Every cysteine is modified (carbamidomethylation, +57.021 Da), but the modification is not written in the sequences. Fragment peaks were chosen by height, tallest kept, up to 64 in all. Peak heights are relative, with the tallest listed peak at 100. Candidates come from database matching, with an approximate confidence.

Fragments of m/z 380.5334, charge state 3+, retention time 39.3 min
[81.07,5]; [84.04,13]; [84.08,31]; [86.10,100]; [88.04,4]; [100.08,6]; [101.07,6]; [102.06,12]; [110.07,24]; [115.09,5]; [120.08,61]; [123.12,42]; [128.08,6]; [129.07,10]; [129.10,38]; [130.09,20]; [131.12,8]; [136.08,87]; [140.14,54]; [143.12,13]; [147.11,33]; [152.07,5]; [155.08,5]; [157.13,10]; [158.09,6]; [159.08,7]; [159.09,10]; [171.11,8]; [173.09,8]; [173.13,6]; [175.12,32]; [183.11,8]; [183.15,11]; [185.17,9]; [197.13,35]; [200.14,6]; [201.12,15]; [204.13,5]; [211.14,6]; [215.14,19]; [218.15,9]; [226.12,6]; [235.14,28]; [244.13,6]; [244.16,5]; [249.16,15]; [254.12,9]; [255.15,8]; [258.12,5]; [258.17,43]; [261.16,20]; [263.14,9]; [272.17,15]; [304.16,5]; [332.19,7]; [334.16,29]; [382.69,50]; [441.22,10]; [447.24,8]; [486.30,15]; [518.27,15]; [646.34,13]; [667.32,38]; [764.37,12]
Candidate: VYLPPEHER 99%
Monoisotopic mass: 1138.5771 Da
Mass error: +1.1 ppm
Bonds covered: 6 of 8
Organism: Caenorhabditis elegans
Residues whose order the peaks leave open: V1-Y2, P5-E6
What each peak is:
86.10  imm. L/I
136.08  imm. Y
382.69  y6++
667.32  y5
175.12  y1
334.16  y5++
235.14  a2
110.07  imm. H
84.04  imm. E-H2O
764.37  y6
102.06  imm. E
441.22  y3
263.14  b2
158.09  y1-NH3
304.16  y2

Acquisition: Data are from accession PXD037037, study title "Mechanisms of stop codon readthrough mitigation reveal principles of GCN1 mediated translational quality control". The study covers Caenorhabditis elegans and Homo sapiens. Proteolysis: trypsin. MS/MS on Q Exactive HF, fragmentation by HCD.